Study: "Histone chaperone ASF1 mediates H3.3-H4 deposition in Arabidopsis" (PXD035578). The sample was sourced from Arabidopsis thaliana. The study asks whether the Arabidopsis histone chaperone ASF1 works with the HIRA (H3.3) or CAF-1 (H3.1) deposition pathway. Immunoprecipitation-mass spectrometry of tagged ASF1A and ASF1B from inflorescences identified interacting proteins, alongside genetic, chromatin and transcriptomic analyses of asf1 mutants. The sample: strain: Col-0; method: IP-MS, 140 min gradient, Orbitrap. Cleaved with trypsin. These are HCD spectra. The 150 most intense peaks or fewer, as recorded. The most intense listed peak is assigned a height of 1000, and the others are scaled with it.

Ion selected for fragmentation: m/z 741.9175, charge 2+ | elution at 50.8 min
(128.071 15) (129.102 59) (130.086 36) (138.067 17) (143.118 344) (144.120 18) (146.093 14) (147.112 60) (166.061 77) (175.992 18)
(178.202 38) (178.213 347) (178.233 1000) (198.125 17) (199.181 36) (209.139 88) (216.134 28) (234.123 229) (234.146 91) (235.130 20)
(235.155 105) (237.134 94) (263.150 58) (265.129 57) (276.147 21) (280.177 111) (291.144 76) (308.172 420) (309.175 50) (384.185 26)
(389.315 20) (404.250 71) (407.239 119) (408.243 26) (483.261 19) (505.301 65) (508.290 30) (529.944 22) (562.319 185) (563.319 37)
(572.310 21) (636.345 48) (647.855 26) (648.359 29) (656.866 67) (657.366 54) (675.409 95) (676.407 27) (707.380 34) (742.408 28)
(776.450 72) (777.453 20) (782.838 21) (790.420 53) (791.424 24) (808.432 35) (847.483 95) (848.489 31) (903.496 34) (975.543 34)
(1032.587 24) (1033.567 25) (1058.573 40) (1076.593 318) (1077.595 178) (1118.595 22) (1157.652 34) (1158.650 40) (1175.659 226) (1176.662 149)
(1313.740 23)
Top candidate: [Carbamidomethyl]-IHVTQATLGTGLSK
Estimated confidence: more likely than not, 70%
Competing matches: IH[Carbamidomethyl]VTQATLGTGLSK (less likely, 10%)
The site of the modification is ambiguous.
Explained peaks, taking the likeliest candidate: y1-H2O at 129.102, y1-NH3 at 130.086, a1 at 143.118, a1+i at 144.120, y1 at 147.112, int(HV-CO) at 209.139, y2-H2O at 216.134, y2 at 234.146, int(HV) at 237.134, a2 at 280.177, b2 at 308.172, b2+i at 309.175, y4 at 404.250, b3 at 407.239, b3+i at 408.243, y5 at 505.301, b4 at 508.290, y6 at 562.319, y6+i at 563.319, b5 at 636.345, y13-H2O^2 at 647.855, y13-NH3^2 at 648.359, y13^2 at 656.866, y13^2+i at 657.366, y7 at 675.409, y7+i at 676.407, b6 at 707.380, y8 at 776.450, y8+i at 777.453, b7-H2O at 790.420, b7-H2O+i at 791.424, b7 at 808.432, y9 at 847.483, y9+i at 848.489, b8-H2O at 903.496, y10 at 975.543, y11-H2O at 1058.573, y11 at 1076.593, y11+i at 1077.595, b11-H2O at 1118.595, y12-H2O at 1157.652, y12-NH3 at 1158.650, y12 at 1175.659, y12+i at 1176.662